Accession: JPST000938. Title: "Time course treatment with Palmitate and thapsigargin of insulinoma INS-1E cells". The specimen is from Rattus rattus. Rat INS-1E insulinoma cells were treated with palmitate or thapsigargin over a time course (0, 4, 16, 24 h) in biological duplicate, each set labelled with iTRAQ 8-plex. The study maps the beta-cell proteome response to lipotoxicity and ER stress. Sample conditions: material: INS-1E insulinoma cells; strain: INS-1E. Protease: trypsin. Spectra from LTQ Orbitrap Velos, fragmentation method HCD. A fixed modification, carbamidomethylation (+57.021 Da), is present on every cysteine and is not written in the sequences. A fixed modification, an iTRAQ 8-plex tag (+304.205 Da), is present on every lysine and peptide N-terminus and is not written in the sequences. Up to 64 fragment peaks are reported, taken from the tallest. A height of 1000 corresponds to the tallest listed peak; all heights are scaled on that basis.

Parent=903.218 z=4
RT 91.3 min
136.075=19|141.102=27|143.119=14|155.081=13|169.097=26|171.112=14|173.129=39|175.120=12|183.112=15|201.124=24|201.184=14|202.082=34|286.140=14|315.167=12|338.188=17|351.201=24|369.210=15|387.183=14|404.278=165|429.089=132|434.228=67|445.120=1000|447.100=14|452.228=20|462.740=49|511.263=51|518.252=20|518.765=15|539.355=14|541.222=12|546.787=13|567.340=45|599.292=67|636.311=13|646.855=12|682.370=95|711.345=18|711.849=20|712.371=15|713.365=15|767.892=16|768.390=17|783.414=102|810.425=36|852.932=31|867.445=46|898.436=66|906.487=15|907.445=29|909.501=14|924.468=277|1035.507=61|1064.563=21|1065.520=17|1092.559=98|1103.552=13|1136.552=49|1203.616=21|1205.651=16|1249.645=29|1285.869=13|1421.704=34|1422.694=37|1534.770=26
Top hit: VYDQGGPALSLNSGELGLLGDLTHDAIFNYR, probability 99%
Calculated monoisotopic mass: 3608.8418 Da | Bonds covered: 22 of 30 | Precursor neutral mass: 3608.843 Da | Residues the ladder does not order: P7-A8, S10-E15, G17-L18, G20-D21
Matched peaks:
* 136.075 = imm Y
* 141.102 = internal PA-CO
* 143.119 = internal LG-CO
* 155.081 = internal GP
* 169.097 = internal PA
* 171.112 = internal LG
* 173.129 = internal LS-CO
* 175.120 = y1
* 183.112 = internal LS-H2O
* 201.124 = internal LS
* 202.082 = internal NS
* 286.140 = internal LGD
* 315.167 = internal SLN
* 338.188 = y2
* 369.210 = internal PALS
* 387.183 = internal SGEL
* 404.278 = b1
* 452.228 = y3
* 518.252 = y8^2+
* 539.355 = a2
* 567.340 = b2
* 599.292 = y4
* 682.370 = b3
* 711.345 = y12^2+
* 711.849 = y12^2+ isotope
* 712.371 = y5
* 767.892 = y13^2+
* 768.390 = y13^2+ isotope
* 783.414 = y6
* 810.425 = b4
* 852.932 = y15^2+
* 867.445 = b5
* 898.436 = y7
* 906.487 = b6-H2O
* 907.445 = b6-NH3
* 909.501 = y16^2+
* 924.468 = b6
* 1035.507 = y8
* 1064.563 = a8
* 1092.559 = b8
* 1136.552 = y9
* 1205.651 = b9
* 1249.645 = y10
* 1421.704 = y12
* 1422.694 = y12 isotope
* 1534.770 = y13